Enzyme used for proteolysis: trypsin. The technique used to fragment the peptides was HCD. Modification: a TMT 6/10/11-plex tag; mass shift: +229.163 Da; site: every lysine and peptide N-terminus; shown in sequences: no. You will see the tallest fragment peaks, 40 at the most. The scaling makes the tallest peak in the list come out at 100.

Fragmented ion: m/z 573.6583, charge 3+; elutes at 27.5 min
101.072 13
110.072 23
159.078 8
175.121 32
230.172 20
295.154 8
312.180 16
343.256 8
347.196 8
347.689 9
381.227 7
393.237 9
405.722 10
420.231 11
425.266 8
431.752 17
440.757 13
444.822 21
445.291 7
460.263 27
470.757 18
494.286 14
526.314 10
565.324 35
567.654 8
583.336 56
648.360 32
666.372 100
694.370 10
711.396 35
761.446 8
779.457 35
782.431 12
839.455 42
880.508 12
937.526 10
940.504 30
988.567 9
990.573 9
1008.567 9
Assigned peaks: 666.372: b4, 583.336: y5, 839.455: y8, 711.396: y6, 779.457: b5, 565.324: b3, 648.360: b4-18, 175.121: y1, 940.504: y9, 110.072: Imm-H, 230.172: whole tag, 470.757: y9^2, 312.180: y2, 494.286: b2, 101.072: Imm-Q, 782.431: y7, 880.508: b6, 420.231: y8^2, 694.370: y6-17, 526.314: y4, 937.526: b7, 1008.567: b8, 347.689: y6-17^2, 393.237: b1, 159.078: internal TG, 347.196: y6-18^2, 761.446: b5-18, 425.266: y3, 567.654: prec-18^3, 295.154: y2-17
Shortlist:
- YTATITGAQGTIHR | firm, 99%
Modifications: only the fixed ones
Molecular formula: C72[13C]4H124N21[15N]O23
Calculated mass: 1717.9314 Da
Precursor mass error: +12.6 ppm
Bonds covered: 13 of 13
Neutral mass: 1717.953 Da